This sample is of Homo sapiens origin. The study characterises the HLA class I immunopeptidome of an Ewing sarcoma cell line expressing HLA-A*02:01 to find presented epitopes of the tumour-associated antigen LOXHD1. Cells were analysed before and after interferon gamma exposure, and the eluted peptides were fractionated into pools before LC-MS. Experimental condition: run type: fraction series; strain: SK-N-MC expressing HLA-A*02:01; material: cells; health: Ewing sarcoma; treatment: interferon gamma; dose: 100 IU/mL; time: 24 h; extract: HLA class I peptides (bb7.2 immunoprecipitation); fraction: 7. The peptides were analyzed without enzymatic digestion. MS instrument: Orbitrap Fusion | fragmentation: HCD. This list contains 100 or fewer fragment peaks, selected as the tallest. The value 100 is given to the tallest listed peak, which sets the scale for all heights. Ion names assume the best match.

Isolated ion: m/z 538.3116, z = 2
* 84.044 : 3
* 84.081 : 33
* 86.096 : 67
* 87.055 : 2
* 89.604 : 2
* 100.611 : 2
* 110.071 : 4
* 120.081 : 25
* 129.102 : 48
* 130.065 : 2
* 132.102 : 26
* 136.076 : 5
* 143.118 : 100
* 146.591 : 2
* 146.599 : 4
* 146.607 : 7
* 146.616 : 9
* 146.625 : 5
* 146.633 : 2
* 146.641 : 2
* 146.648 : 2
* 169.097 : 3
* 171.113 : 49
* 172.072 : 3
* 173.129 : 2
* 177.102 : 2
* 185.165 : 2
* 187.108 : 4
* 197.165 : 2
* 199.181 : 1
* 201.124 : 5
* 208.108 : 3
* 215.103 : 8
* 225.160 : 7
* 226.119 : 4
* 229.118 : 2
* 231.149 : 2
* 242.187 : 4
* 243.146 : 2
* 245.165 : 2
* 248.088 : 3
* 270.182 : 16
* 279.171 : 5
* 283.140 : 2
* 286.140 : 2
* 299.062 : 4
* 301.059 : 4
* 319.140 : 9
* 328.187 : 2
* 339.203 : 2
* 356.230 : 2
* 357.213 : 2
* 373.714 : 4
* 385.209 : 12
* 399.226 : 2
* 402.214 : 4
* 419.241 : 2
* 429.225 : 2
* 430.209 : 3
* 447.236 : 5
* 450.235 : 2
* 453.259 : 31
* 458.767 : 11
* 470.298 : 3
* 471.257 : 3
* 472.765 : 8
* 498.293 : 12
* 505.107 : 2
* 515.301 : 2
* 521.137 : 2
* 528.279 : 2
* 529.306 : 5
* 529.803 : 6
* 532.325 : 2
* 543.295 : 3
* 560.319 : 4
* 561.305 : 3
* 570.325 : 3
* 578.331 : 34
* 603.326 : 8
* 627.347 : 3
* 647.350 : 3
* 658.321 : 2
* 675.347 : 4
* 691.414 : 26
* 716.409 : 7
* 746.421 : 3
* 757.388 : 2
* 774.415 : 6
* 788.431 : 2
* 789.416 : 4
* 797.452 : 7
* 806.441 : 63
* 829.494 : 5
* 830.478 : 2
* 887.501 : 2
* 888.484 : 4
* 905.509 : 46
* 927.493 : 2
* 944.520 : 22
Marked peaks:
mz,ion
132.102,y(1)
279.171,y(2)
450.235,y(4)
578.331,y(5)
691.414,y(6)
806.441,y(7)
905.509,y(8)
453.259,y(8)++
171.113,b(2)
270.182,b(3)
385.209,b(4)
498.293,b(5)
797.452,b(8)
399.226,b(8)++
944.520,b(9)
472.765,b(9)++
561.305,y(5)-NH3
788.431,y(7)-H2O
789.416,y(7)-NH3
887.501,y(8)-H2O
888.484,y(8)-NH3
927.493,b(9)-NH3
143.118,a(2)
242.187,a(3)
357.213,a(4)
470.298,a(5)
529.306,prec-H2O++
529.803,prec-NH3++
172.072,int. NG
187.108,int. VD-CO
201.124,int. DI-CO
215.103,int. VD
229.118,int. DI
243.146,int. KN
319.140,int. NGF
328.187,int. IVD
356.230,int. IKN
447.236,int. KNGF
471.257,int. DIKN
84.081,immonium K-NH3
86.096,immonium L/I
87.055,immonium N
120.081,immonium F
Match: GIVDIKNGFL, 99%
Calculated monoisotopic mass: 1074.6073 Da | Precursor mass error: +1.2 ppm | Explained intensity: 74% | Backbone bonds with an ion: 7 of 9 | From protein: Tudor domain-containing protein 3 (TDRD3, Q9H7E2)